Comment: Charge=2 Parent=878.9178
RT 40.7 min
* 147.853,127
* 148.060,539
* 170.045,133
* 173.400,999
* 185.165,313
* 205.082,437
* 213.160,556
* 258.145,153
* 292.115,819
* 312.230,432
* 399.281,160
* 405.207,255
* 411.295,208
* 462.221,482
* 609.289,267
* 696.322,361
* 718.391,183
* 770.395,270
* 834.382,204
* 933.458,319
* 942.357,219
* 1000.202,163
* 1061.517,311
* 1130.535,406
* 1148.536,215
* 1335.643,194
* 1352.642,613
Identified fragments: 148.060 = y1, 205.082 = y2, 292.115 = y3, 462.221 = y5, 609.289 = y6, 696.322 = y7, 213.160 = b2, 312.230 = b3, 411.295 = b4, 770.395 = b7, 933.458 = b8, 1061.517 = b9, 1352.642 = b12, 1130.535 = b10-H2O, 185.165 = a2, 258.145 = internal-GLS
Likeliest peptide: LVVVDEDYQSFGLSGE [99%]
Mods: none
Elemental formula: C78H117N17O29
Monoisotopic mass: 1755.8203 Da
Error: +0.4 ppm
Backbone bonds with an ion: 12 of 15
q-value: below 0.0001
Protein's organism: Ferrimicrobium acidiphilum
Observed mass: 1755.821 Da
Specificity: one end was not made by the enzyme

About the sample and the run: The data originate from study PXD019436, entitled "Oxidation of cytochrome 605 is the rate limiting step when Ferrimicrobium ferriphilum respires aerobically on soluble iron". Material from Ferrimicrobium acidiphilum DSM 19497 was analysed. Sample conditions: run type: fraction series; strain: DSM 19497; material: cells; fraction: basic reverse phase fraction 08. Digestion: trypsin. Instrument: Orbitrap Fusion (fragmentation by HCD).